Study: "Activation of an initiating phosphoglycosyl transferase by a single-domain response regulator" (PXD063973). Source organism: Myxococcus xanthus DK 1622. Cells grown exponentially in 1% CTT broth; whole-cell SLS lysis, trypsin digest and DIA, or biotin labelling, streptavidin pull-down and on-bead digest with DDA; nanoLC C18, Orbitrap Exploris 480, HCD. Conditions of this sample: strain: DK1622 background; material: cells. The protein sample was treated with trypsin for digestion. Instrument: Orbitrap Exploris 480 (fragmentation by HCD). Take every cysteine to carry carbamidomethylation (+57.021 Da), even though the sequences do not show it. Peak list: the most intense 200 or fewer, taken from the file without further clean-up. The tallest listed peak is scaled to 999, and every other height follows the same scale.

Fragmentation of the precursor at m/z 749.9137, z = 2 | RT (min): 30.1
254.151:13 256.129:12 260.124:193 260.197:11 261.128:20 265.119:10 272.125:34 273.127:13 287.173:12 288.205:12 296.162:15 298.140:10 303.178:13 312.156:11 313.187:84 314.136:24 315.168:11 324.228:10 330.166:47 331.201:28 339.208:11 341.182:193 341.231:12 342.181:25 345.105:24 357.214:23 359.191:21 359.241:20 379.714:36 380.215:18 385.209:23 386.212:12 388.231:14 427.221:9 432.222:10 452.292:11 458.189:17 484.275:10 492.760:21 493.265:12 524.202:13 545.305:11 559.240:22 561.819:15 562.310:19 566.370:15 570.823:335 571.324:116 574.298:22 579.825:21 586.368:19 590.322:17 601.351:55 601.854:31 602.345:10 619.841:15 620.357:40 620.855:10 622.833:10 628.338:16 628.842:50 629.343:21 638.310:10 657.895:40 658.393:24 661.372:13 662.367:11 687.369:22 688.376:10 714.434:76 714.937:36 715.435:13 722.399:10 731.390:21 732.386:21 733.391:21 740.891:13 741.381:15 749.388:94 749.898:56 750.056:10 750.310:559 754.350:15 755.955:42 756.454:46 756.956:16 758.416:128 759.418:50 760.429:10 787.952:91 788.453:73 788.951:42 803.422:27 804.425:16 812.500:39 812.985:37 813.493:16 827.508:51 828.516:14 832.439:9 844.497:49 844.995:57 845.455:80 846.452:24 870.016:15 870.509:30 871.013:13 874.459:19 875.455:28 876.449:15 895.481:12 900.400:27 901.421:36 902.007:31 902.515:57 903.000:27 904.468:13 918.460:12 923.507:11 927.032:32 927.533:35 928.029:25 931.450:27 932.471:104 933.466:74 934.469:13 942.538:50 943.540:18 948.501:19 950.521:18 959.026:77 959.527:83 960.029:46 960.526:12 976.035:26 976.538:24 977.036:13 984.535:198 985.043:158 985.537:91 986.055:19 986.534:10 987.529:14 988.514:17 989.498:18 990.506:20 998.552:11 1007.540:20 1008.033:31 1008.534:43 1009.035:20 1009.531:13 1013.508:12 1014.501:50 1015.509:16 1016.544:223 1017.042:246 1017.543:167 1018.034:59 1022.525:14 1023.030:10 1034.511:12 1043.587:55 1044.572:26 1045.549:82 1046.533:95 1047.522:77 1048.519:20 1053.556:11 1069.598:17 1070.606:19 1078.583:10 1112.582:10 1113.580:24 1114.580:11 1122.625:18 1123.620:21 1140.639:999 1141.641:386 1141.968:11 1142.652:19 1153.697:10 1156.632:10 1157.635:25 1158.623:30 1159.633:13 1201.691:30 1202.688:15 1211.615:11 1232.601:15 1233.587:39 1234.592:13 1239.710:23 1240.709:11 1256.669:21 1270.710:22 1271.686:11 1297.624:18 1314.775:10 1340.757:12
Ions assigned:
359.24 → y3
586.37 → y5
714.43 → y6
827.51 → y7
942.54 → y8
1043.59 → y9
1140.64 → y10
570.82 → y10 2+
1239.71 → y11
620.36 → y11 2+
1340.76 → y12
260.12 → b3
359.19 → b4
341.23 → y3-H2O
1122.63 → y10-H2O
1123.62 → y10-NH3
561.82 → y10-H2O 2+
562.31 → y10-NH3 2+
341.18 → b4-H2O
331.20 → a4
312.16 → int. TDI-H2O
314.14 → int. PTD
330.17 → int. TDI
427.22 → int. PTDI
261.13 → b3 13C
571.32 → y10 2+ 13C
620.86 → y11 2+ 13C
715.44 → y6 13C
828.52 → y7 13C
943.54 → y8 13C
1141.64 → y10 13C
1142.65 → y10 13C2
1240.71 → y11 13C
Interpretation: SATVPTDIQNLIAR, 99%
Modified residues: none
Formula: C64H111N19O22
Theoretical neutral mass: 1497.8151 Da
Precursor mass error: -1.5 ppm
Backbone bonds with an ion: 9 of 13
Taxon: Myxococcus xanthus
Peptide ends: one end was not made by the enzyme
Order not fixed by the main ion series: S1-A2, N10-L11, I12-R14